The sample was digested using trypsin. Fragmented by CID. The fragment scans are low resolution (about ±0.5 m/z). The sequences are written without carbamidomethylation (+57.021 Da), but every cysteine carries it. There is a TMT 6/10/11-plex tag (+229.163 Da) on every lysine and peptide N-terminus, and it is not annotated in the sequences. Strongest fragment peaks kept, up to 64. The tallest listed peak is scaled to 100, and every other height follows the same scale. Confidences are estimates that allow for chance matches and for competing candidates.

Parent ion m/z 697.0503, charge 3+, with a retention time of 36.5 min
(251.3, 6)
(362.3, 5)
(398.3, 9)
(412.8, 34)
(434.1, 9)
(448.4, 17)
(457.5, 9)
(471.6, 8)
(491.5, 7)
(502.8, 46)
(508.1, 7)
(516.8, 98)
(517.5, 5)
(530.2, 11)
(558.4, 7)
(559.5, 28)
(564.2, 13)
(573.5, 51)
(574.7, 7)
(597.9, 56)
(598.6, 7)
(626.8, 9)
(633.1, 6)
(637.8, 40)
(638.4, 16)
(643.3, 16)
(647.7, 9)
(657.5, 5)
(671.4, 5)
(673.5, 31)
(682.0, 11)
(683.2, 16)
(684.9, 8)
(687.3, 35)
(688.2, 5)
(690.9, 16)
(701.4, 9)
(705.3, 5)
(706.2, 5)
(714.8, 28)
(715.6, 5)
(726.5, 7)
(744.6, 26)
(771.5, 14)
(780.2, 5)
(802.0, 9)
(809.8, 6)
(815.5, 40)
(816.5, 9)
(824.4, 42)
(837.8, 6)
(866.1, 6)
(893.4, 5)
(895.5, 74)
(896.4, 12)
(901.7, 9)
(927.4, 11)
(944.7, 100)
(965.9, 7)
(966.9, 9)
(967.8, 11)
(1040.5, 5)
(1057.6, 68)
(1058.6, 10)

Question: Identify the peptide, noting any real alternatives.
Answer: {"LQSEHAHLEATINQLR": "very strong"}

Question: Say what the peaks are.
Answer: y4+ at 530.2, y5+ at 643.3, y6+ at 744.6, y7+ at 815.5, y8+ at 944.7, y9+ at 1057.6, y10++ at 597.9, y14++ at 809.8, b3+ at 558.4, b4+ at 687.3, b5+ at 824.4, b5++ at 412.8, b6+ at 895.5, b6++ at 448.4, b7++ at 516.8, b8++ at 573.5, b9++ at 637.8, b10++ at 673.5, b14++ at 901.7, y3-H2O+ at 398.3, y6-H2O+ at 726.5, b12-H2O++ at 771.5, b4+ isotope at 688.2, y7+ isotope at 816.5, b6+ isotope at 896.4, y9+ isotope at 1058.6